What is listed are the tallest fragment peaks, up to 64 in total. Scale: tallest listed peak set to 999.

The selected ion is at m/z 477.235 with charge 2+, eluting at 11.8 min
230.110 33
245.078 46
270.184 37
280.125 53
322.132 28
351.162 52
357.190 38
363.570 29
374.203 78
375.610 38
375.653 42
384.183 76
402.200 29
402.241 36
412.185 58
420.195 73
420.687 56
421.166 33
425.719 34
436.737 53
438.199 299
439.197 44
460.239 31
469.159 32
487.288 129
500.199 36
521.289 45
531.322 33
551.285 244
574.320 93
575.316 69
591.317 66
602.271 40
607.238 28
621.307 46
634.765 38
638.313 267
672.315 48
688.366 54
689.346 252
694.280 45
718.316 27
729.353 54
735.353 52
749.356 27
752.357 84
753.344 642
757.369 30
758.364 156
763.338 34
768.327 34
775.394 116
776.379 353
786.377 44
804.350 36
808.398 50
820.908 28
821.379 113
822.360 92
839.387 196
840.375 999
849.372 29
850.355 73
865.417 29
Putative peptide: LSN(+0.98)SLSGM(+15.99)K
How sure: likely
Could also be: LSNSLSGM(+15.99)K selected as M+1 (unlikely)
Ion assignments, taking the likeliest candidate: 840.375 y8, 753.344 y7, 776.379 y8-CH4SO, 438.199 y4, 638.313 y6, 689.346 y7-CH4SO, 551.285 y5, 487.288 y5-CH4SO, 574.320 y6-CH4SO, 822.360 y8-H2O, 374.203 y4-CH4SO, 420.195 y4-H2O, 420.687 y8^2

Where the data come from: The origin of the sample is Mycobacterium phage Bxb1. Sample details: material: purified phage particles; extract: SDS lysate, S-trap tryptic digest. Digested with trypsin. Mass spectrometer: timsTOF Pro 2.